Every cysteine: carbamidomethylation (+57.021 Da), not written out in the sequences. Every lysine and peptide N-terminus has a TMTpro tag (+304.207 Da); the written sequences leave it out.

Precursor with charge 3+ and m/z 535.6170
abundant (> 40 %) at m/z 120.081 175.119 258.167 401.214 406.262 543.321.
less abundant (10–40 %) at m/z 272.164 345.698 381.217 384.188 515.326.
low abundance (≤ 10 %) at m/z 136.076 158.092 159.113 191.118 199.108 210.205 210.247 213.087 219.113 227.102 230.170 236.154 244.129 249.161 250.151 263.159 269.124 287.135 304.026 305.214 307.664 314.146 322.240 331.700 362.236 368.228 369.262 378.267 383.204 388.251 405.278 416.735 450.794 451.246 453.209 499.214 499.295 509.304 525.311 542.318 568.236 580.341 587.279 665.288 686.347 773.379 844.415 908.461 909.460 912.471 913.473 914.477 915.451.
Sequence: THFAASVADPER
Conf.: confident, 99%
Formula: C64[13C]7H110N18[15N]2O22 | Theoretical neutral mass: 1603.8279 Da | Explained intensity: 73% | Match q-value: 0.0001 | Protein: Acyl-CoA synthetase short-chain family member 3, mitochondrial (Acss3, A0A0G2K047) | Residues: 60-71 | Protein's organism: Rattus norvegicus
Matched peaks: 401.214 y3; 120.081 imm. F; 175.119 y1; 543.321 b2; 406.262 b1; 272.164 b2 2+; 345.698 b3 2+; 384.188 y3-NH3; 381.217 b4 2+; 515.326 a2; 227.102 internal PE; 305.214 intact tag; 158.092 y1-NH3; 525.311 b2-H2O; 844.415 y8; 219.113 internal FA; 773.379 y7; 191.118 internal FA-CO; 451.246 b6-H2O 2+; 199.108 internal PE-CO; 378.267 a1; 587.279 y5; 287.135 y2-NH3; 383.204 y3-H2O; 915.451 y9; 263.159 b2-H2O 2+; 416.735 b5 2+; 499.214 y4-NH3; 686.347 y6; 213.087 internal DP

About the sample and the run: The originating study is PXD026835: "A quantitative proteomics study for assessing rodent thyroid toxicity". Sample origin: Rattus norvegicus. Sample details: strain: Wistar (RjHan:WI), male; material: liver; fraction: 2. The digest was prepared with trypsin. Mass spectrometer: Q Exactive HF. Fragmentation method: HCD.